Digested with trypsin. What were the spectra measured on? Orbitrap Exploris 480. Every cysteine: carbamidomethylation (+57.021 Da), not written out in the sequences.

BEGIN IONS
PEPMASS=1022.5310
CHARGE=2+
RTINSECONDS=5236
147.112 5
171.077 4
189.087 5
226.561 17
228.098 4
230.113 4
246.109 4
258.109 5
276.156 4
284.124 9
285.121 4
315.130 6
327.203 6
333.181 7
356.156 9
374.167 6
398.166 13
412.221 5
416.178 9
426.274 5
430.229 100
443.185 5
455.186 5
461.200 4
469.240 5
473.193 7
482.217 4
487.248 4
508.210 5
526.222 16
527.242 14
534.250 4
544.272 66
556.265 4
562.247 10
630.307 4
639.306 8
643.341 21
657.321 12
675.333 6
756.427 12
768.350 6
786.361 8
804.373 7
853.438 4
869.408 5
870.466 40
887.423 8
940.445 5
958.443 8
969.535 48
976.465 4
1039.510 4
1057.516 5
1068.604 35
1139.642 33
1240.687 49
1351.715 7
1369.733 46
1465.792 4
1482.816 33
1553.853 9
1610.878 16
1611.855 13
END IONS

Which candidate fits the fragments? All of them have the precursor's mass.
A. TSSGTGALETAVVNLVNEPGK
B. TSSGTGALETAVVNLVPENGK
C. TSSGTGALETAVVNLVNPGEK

C
Totals of matched b and y ions: 19 for A, 18 for B and 21 for C.

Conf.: very strong, 99%
Identified fragments: 430.229 is y4, 544.272 is y5, 1240.687 is y12, 969.535 is y9, 1369.733 is y13, 870.466 is y8, 1068.604 is y10, 1482.816 is y14, 1139.642 is y11, 643.341 is y6, 1610.878 is y16, 527.242 is y5-NH3, 398.166 is NPGE internal, 756.427 is y7, 657.321 is b8-H2O, 562.247 is b7, 416.178 is b5-H2O, 284.124 is PGE internal, 1553.853 is y15, 958.443 is b11-H2O, 786.361 is b9-H2O, 333.181 is y3, 1351.715 is y13-H2O, 804.373 is b9, 675.333 is b8, 315.130 is b4-H2O, 327.203 is VNL internal, 1057.516 is b12-H2O, 412.221 is y4-H2O, 258.109 is b3-H2O, 189.087 is b2, 426.274 is VVNL internal, 147.112 is y1, 853.438 is y8-NH3, 276.156 is y2, 976.465 is b11, 246.109 is SGT internal, 534.250 is a7, 230.113 is TGA internal, 228.098 is SGT-H2O internal, 1465.792 is y14-NH3, 171.077 is b2-H2O